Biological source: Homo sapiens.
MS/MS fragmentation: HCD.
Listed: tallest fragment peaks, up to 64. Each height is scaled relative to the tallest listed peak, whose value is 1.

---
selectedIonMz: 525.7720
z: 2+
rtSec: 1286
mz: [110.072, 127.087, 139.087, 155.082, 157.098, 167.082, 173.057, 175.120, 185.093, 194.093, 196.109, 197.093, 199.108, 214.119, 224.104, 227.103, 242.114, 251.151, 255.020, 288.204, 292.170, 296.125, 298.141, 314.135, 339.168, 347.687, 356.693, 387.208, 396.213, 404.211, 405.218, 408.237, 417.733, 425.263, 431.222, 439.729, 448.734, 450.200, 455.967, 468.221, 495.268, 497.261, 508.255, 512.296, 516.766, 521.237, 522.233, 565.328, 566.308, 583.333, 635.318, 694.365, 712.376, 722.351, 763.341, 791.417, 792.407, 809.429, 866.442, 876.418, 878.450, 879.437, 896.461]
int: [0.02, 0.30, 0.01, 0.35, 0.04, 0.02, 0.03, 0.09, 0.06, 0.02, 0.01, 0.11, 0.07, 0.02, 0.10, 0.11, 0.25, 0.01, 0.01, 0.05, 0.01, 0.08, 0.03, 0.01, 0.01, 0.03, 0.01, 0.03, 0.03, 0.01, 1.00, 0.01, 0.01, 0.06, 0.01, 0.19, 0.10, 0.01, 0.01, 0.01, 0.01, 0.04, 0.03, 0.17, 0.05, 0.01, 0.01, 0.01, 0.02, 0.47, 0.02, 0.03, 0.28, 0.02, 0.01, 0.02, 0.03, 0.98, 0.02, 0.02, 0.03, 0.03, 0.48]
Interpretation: GPSPEASHLR (prob. 0.99)
Modifications: none; Precursor mass error: +3.8 ppm; Share of listed intensity explained: 94%; Protein match: Zinc finger protein 263 (ZNF263, O14978); Residues: 34-43; Protein's organism: Homo sapiens; Order taken from the database: none
Ion assignments: y1+ (175.12), y2+ (288.20), y3+ (425.26), y4+ (512.30), y5+ (583.33), y5++ (292.17), y6+ (712.38), y6++ (356.69), y7+ (809.43), y7++ (405.22), y8+ (896.46), y8++ (448.73), y9++ (497.26), b2+ (155.08), b3+ (242.11), b4+ (339.17), b8+ (763.34), b9+ (876.42), y3-NH3+ (408.24), y4-NH3+ (495.27), y5-H2O+ (565.33), y5-NH3+ (566.31), y6-H2O+ (694.37), y6-H2O++ (347.69), y7-H2O+ (791.42), y7-NH3+ (792.41), y7-H2O++ (396.21), y8-H2O+ (878.45), y8-NH3+ (879.44), y8-H2O++ (439.73), b3-H2O+ (224.10), b5-H2O+ (450.20), b6-H2O+ (521.24), a2+ (127.09), a3+ (214.12), p-H2O++ (516.77), int(PS-CO) (157.10), int(PS-H2O) (167.08), int(PS) (185.09), int(PE-CO) (199.11), int(PE) (227.10), int(HL) (251.15), int(SPE-H2O) (296.13), int(PEA) (298.14), int(SPE) (314.14), int(PEASH) (522.23), int(PEASHL) (635.32), H immonium (110.07)